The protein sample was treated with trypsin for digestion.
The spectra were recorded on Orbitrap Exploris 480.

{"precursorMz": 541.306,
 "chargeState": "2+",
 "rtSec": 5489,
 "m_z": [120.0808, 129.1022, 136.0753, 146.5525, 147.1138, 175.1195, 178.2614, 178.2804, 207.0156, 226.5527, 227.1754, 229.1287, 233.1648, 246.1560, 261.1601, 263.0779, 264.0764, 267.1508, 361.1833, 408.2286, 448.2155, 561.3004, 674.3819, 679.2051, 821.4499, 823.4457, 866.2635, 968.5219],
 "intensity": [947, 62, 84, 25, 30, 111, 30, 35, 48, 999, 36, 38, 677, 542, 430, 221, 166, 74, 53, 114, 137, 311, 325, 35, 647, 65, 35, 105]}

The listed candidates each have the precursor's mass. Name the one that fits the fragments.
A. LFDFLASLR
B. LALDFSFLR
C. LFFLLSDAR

C; LFFLLSDAR. Matches among the b and y ions: 4 for A, 2 for B and 10 for C.

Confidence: 0.99
Labelled peaks:
Imm-F	120.08
a2	233.16
y7	821.45
y2	246.16
b2	261.16
y6	674.38
y5	561.30
y4	448.22
b3	408.23
y1	175.12
y8	968.52
y3	361.18
y2-NH3	229.13
internal-LL	227.18